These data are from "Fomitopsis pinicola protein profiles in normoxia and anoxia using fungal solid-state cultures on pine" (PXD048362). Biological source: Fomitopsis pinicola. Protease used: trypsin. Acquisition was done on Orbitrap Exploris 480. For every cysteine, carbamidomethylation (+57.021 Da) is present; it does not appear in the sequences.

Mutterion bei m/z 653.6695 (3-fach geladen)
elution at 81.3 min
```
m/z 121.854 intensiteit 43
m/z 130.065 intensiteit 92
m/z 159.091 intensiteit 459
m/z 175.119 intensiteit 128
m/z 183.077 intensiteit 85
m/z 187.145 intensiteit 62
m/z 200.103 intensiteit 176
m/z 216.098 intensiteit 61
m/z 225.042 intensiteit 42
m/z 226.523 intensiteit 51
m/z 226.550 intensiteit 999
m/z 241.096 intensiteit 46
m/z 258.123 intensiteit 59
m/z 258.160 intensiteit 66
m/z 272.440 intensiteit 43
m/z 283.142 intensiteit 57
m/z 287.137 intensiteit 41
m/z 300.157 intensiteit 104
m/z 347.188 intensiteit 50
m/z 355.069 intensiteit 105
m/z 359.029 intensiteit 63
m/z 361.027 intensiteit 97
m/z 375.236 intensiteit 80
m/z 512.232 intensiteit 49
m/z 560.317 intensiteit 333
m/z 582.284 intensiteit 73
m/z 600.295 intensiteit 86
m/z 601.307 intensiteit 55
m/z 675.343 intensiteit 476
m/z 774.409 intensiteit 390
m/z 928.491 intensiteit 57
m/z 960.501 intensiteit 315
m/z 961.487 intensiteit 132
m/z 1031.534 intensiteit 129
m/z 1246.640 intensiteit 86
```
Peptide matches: {"AQTIDAISQAWVDGQSLR": "99%"}
Molecular formula: C84H135N25O29 | Calculated mass: 1957.9858 Da | Precursor error: +0.5 ppm
Ion assignments: 175.12 -> y(1)+; 375.24 -> y(3)+; 560.32 -> y(5)+; 675.34 -> y(6)+; 774.41 -> y(7)+; 960.50 -> y(8)+; 1031.53 -> y(9)+; 1246.64 -> y(11)+; 200.10 -> b(2)+; 600.30 -> b(6)+; 928.49 -> b(9)+; 183.08 -> b(2)-NH3+; 283.14 -> b(3)-H2O+; 512.23 -> b(5)-NH3+; 582.28 -> b(6)-H2O+; 216.10 -> int SQ; 258.12 -> int AW; 287.14 -> int SQA; 300.16 -> int IDA; 159.09 -> Imm-W